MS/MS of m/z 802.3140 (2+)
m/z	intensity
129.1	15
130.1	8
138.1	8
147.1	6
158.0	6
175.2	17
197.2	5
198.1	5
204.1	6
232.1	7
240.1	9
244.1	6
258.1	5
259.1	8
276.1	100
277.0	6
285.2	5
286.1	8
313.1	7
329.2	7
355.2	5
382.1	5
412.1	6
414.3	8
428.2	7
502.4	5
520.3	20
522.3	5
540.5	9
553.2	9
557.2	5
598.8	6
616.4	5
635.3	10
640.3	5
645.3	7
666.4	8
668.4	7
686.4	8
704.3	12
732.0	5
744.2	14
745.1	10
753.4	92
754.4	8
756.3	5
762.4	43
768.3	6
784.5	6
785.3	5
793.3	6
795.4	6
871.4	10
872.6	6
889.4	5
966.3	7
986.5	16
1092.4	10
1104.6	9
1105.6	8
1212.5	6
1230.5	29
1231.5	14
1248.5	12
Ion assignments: 175.2 y1 +R | 276.1 y2 +T | 520.3 y4 +ED | 635.3 y5 +D | 966.3 y8 +SED | 414.3 b4 | 259.1 y2-NH3 | 502.4 y4-H2O | 1092.4 y10-H3PO4 | 1248.5 y11-H3PO4 | 240.1 b3-H2O | 540.5 b6-H3PO4 | 756.3 b8-H3PO4 | 871.4 b9-H3PO4 | 986.5 b10-H3PO4 | 1230.5 b12-H3PO4 | 666.4 b13-H3PO4(2+) | 753.4 precursor-H3PO4(2+) | 793.3 precursor-H2O(2+) | 872.6 b9-H3PO4 13C | 1231.5 b12-H3PO4 13C
Suggested sequence: ASVRGS(+79.97)SEDDEDTR
Posterior probability: 85%
Also possible: ASVRGSS(+79.97)EDDEDTR (prob. 10%)
Same sequence; the site is what is uncertain.
Modified residues: phosphorylation on S6 | Formula: C57H95N20O32P | Monoisotopic mass: 1602.6159 Da | Matched intensity: 55% | Protein: LEM domain-containing protein 2 (Lemd2, Q6DVA0) | Location: 144-157 | Species: Mus musculus | Neutral mass: 1602.613 Da

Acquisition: In terms of species, the sample is from Mus musculus. The instrument used was Orbitrap Fusion Lumos. Fragments were measured at unit resolution, so match them within 0.5 m/z.